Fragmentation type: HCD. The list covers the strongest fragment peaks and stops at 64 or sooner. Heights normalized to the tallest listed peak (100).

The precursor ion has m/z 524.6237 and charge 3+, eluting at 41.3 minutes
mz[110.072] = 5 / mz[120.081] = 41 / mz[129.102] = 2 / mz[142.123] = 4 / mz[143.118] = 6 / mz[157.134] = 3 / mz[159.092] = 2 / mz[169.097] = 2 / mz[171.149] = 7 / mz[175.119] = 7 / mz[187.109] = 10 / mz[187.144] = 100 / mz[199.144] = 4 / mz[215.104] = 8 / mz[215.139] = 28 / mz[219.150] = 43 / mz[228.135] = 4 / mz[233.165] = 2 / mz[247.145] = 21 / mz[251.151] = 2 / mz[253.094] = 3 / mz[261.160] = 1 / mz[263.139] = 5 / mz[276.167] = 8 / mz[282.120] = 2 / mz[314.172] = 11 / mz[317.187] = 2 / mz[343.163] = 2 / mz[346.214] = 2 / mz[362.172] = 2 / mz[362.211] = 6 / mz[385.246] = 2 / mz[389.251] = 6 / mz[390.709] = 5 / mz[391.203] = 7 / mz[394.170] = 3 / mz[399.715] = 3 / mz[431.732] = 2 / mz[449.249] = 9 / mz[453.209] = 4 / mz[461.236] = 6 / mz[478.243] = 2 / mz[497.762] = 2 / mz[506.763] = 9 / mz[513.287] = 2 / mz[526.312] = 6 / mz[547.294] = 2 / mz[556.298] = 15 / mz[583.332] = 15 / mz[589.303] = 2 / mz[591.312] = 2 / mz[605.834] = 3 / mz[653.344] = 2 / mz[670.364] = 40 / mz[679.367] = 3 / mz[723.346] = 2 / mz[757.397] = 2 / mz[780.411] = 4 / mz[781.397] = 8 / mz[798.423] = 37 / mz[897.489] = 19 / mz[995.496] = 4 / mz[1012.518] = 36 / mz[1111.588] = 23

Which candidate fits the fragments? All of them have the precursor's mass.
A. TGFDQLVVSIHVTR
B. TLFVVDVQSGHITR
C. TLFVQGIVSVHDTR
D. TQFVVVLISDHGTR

Which one? B, TLFVVDVQSGHITR. Matched b and y ions stand at 2 for A, 18 for B, 8 for C and 2 for D.

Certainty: 99%
Marked peaks: 110.072 -> H immonium, 120.081 -> F immonium, 171.149 -> VV-CO internal, 175.119 -> y1, 187.109 -> VD-CO internal, 187.144 -> a2, 199.144 -> VV internal, 215.104 -> VD internal, 215.139 -> b2, 219.150 -> FV-CO internal, 228.135 -> VQ internal, 233.165 -> LF-CO internal, 247.145 -> FV internal, 251.151 -> HI internal, 261.160 -> LF internal, 276.167 -> y2, 282.120 -> SGH internal, 314.172 -> VVD internal, 343.163 -> DVQ internal, 346.214 -> FVV internal, 362.211 -> b3, 389.251 -> y3, 390.709 -> y7-H2O²⁺, 391.203 -> y7-NH3²⁺, 399.715 -> y7²⁺, 449.249 -> y8²⁺, 497.762 -> y9-H2O²⁺, 506.763 -> y9²⁺, 526.312 -> y4, 547.294 -> y10-H2O²⁺, 556.298 -> y10²⁺, 583.332 -> y5, 605.834 -> y11²⁺, 653.344 -> y6-NH3, 670.364 -> y6, 679.367 -> y12²⁺, 780.411 -> y7-H2O, 781.397 -> y7-NH3, 798.423 -> y7, 897.489 -> y8, 995.496 -> y9-NH3, 1012.518 -> y9, 1111.588 -> y10